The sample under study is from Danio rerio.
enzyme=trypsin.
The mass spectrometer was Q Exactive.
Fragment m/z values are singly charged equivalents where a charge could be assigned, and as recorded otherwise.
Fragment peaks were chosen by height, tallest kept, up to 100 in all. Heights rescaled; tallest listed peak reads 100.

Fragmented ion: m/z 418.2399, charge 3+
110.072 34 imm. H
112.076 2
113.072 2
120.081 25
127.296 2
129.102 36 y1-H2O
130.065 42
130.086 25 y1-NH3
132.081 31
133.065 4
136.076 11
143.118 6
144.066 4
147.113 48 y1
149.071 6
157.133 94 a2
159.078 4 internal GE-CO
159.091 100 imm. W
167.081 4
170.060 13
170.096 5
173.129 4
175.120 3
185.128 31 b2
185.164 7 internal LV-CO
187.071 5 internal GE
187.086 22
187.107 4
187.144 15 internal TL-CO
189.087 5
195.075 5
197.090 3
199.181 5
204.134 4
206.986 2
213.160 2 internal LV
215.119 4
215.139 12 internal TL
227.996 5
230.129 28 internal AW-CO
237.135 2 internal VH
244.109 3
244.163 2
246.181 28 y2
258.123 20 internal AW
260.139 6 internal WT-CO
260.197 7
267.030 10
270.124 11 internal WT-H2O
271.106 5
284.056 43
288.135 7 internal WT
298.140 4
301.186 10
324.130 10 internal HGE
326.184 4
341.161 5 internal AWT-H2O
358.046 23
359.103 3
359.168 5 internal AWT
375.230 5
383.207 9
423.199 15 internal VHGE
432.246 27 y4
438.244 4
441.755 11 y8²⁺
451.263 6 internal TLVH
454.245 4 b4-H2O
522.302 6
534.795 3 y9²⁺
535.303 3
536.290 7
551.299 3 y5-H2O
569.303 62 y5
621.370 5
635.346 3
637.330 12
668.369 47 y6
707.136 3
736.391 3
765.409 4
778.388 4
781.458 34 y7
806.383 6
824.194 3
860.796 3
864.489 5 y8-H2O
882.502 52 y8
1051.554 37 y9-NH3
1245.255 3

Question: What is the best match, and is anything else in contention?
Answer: LAWTLVHGEVK
Probability correct: 99%

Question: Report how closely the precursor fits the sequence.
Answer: The calculated value is m/z 418.2398, and the resulting error is +0.2 ppm.

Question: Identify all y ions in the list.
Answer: y1, y2, y4, y5, y6, y7, y8 and y9.

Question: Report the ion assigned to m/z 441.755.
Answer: m/z 441.755 is labelled y8²⁺, which refers to the last 8 residues (TLVHGEVK), charge 2+.

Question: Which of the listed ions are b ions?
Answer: b2.